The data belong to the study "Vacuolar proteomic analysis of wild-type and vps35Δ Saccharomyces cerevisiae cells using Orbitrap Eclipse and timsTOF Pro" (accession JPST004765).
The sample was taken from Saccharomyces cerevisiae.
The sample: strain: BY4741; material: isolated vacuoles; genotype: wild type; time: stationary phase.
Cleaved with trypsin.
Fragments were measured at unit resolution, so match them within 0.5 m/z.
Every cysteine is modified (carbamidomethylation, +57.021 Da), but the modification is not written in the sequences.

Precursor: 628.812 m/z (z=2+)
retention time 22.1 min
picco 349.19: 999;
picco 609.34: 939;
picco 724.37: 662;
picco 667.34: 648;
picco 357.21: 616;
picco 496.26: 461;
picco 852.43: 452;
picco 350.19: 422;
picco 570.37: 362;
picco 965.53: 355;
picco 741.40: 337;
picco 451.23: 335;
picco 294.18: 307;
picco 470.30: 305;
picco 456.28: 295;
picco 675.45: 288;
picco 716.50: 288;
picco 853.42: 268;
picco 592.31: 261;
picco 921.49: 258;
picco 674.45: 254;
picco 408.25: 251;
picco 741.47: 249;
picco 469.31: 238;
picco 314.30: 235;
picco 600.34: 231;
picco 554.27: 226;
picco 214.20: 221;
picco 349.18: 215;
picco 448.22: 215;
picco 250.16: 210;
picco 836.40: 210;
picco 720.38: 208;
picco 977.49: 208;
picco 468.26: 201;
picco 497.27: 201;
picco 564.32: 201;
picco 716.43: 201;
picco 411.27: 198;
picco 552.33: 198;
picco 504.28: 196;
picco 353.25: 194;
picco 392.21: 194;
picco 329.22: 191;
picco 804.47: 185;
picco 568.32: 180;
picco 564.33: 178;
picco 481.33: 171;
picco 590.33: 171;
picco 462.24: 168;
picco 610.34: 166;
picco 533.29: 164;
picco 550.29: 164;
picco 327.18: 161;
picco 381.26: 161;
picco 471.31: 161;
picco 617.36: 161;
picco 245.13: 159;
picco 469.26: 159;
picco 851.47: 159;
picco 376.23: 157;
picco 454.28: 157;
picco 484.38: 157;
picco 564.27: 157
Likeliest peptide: ANYFLDQIVSS, probability 0.95
PTMs: none
Chemical formula: C57H85N13O19
Monoisotopic mass: 1255.6085 Da
Backbone bonds with an ion: 6 of 10
Protein match: Cysteine proteinase 1, mitochondrial (LAP3, Q01532)
Protein positions: 140-150
Taxon: Saccharomyces cerevisiae
Order not shown by the fragments: A1-Y3, V9-S11
Interpreted peaks:
349.19 → b3
609.34 → b5
724.37 → b6
496.26 → b4
852.43 → b7
965.53 → b8
853.42 → b7 isotope
592.31 → b5-NH3
468.26 → a4
497.27 → b4 isotope
610.34 → b5 isotope
533.29 → y5